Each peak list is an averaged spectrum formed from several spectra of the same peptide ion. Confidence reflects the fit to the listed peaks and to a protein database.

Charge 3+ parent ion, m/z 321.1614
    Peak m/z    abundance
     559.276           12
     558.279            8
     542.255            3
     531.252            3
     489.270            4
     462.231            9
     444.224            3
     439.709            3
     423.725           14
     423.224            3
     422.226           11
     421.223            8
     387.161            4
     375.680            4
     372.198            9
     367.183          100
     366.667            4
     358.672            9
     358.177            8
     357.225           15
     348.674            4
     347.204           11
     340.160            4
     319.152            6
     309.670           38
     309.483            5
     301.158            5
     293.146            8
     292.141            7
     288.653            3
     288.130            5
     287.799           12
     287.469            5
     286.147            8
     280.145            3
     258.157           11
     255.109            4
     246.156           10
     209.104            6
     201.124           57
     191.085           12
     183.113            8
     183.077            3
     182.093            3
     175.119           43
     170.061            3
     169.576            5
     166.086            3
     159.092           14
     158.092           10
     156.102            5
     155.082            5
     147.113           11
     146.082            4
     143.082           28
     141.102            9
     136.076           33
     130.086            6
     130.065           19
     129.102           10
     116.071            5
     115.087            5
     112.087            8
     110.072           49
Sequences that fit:
1) DLDRDTAR [very strong]
Modifications: none
Formula: C37H64N14O16
Calculated monoisotopic mass: 960.4625 Da
Intensity explained: 43%
Cleavages seen: 7 of 7
Matched peaks:
175.119	y1
246.156	y2
347.204	y3
462.231	y4
309.670	y5²⁺
367.183	y6²⁺
423.725	y7²⁺
158.092	y1-NH3
444.224	y4-H2O
301.158	y5-NH3²⁺
358.177	y6-H2O²⁺
201.124	a2
387.161	int DRD
112.087	imm. R-NH3

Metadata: The biological material was derived from Escherichia coli. The data were collected using HCD fragmentation.